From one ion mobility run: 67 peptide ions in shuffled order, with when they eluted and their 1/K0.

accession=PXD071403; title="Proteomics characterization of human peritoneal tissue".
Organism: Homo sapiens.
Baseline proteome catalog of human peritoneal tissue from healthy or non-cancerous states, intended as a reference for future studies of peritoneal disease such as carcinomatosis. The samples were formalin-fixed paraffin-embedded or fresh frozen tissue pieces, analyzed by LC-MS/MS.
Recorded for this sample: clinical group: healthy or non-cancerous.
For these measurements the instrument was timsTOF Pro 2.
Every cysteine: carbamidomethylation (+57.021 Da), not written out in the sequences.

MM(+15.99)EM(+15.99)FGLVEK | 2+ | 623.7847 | 17.6 min | 0.919
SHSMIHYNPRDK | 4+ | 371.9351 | 4.9 min | 0.671
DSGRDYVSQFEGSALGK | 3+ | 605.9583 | 22.8 min | 0.777
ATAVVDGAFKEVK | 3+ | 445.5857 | 13.3 min | 0.783
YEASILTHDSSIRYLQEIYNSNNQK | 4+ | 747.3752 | 29.0 min | 0.934
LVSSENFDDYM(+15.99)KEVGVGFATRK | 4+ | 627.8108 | 22.6 min | 0.863
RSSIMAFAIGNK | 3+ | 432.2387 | 19.0 min | 0.736
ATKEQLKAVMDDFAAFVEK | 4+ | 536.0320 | 34.2 min | 0.782
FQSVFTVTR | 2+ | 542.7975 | 20.4 min | 0.837
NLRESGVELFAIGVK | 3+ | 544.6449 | 26.9 min | 0.824
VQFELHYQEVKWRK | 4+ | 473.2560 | 17.7 min | 0.707
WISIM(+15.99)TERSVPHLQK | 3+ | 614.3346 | 17.3 min | 0.863
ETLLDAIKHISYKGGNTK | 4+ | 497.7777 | 26.4 min | 0.769
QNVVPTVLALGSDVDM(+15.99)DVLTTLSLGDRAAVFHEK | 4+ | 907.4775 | 41.8 min | 1.048
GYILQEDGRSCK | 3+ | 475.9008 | 9.2 min | 0.749
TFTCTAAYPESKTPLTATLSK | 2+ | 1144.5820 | 20.8 min | 1.229
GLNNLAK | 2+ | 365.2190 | 6.6 min | 0.727
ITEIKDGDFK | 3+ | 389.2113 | 9.3 min | 0.735
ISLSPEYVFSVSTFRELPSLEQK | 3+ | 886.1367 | 36.3 min | 1.033
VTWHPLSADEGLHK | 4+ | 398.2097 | 14.1 min | 0.735
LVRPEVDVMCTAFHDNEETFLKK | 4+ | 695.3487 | 26.5 min | 0.899
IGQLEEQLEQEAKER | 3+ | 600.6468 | 19.5 min | 0.858
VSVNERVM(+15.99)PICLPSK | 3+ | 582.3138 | 17.0 min | 0.887
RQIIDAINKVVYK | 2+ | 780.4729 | 17.8 min | 1.035
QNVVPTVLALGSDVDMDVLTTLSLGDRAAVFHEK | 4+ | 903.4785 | 41.8 min | 1.083
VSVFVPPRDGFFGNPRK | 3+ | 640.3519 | 21.8 min | 0.892
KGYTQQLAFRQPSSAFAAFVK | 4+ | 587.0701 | 26.1 min | 0.848
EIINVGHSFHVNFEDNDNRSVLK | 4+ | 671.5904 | 23.5 min | 0.915
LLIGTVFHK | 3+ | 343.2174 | 20.5 min | 0.705
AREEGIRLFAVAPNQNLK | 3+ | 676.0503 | 19.8 min | 0.857
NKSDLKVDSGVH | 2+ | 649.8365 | 15.5 min | 0.961
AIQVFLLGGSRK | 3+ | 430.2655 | 22.3 min | 0.750
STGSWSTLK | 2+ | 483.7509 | 11.1 min | 0.800
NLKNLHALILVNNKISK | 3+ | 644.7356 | 17.2 min | 0.939
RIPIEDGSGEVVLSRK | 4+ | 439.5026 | 14.1 min | 0.774
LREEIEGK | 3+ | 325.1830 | 4.9 min | 0.676
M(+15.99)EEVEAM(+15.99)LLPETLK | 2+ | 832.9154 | 25.9 min | 1.033
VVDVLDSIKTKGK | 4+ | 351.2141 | 14.8 min | 0.695
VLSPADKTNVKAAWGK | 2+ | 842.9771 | 11.2 min | 1.080
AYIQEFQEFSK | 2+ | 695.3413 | 23.9 min | 0.950
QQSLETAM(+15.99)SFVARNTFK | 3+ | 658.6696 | 22.0 min | 0.900
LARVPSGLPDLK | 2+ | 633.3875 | 17.8 min | 0.944
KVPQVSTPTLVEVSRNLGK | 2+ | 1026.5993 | 21.4 min | 1.192
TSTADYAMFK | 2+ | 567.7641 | 16.1 min | 0.859
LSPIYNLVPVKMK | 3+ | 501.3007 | 27.6 min | 0.802
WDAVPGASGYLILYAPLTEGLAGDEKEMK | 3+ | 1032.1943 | 38.2 min | 0.985
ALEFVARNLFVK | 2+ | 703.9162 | 27.8 min | 0.982
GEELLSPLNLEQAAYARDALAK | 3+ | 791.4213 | 31.8 min | 0.981
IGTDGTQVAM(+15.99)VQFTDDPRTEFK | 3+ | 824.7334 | 23.6 min | 0.973
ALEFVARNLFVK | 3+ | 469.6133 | 27.8 min | 0.778
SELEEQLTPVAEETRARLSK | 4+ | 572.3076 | 22.8 min | 0.791
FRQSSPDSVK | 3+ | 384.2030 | 4.5 min | 0.721
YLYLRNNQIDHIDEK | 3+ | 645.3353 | 15.1 min | 0.861
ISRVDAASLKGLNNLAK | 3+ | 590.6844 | 17.2 min | 0.916
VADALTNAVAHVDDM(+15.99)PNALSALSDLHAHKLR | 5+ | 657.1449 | 28.9 min | 0.903
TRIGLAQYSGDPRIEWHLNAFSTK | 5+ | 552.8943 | 27.2 min | 0.866
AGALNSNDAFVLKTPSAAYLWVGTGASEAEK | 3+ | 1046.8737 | 32.8 min | 1.049
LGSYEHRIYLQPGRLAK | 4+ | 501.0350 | 13.0 min | 0.806
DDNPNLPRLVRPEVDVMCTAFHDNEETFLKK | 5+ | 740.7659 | 32.7 min | 0.919
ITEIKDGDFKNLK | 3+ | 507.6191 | 11.7 min | 0.797
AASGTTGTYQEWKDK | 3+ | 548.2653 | 8.4 min | 0.802
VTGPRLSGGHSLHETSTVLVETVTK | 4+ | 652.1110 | 18.8 min | 0.920
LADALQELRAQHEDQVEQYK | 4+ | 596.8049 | 19.1 min | 0.868
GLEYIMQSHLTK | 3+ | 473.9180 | 20.2 min | 0.750
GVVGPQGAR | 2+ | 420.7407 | 4.9 min | 0.735
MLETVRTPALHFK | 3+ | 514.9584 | 17.7 min | 0.783
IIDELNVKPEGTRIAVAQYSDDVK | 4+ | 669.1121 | 22.6 min | 0.910